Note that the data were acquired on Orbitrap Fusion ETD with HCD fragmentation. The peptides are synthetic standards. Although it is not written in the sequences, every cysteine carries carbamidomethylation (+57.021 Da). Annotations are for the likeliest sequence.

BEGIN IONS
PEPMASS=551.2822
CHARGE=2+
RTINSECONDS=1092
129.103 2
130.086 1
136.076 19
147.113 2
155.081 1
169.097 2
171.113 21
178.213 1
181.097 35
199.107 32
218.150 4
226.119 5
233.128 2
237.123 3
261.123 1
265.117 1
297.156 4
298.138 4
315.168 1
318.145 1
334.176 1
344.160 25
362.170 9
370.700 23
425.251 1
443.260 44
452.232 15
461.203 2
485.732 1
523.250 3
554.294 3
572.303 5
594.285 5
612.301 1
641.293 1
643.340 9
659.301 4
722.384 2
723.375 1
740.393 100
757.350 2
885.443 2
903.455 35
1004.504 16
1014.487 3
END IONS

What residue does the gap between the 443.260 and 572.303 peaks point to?
Delta = 129.043; match: glutamate (E) (residue mass 129.043).

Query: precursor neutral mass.
In daltons, 1100.550, from (m/z − 1.00728) × 2.

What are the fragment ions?
ion	m/z
y1-18	129.103
y1-17	130.086
Imm-Y	136.076
y1	147.113
internal PA	169.097
a2	171.113
b2-18	181.097
b2	199.107
y2	218.150
internal PQ	226.119
internal YP-28	233.128
internal TY-28	237.123
internal YP	261.123
internal TY	265.117
internal PQA	297.156
internal PAE	298.138
a3	334.176
b3-18	344.160
b3	362.170
y7^2+	370.700
y4-18	425.251
y4	443.260
y8^2+	452.232
internal YPAE	461.203
internal PAEPQ	523.250
y5-18	554.294
y5	572.303
internal PAEPQA	594.285
b6-18	641.293
y6	643.340
b6	659.301
y7-18	722.384
y7	740.393
y8-18	885.443
y8	903.455
y9	1004.504

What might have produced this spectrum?
PTYPAEPQAK [99%]

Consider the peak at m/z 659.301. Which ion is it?
The peak at m/z 659.301 belongs to b6, i.e. the first 6 residues (PTYPAE), charge 1+.

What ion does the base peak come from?
That's y7 at m/z 740.393, in other words the last 7 residues (PAEPQAK), charge 1+.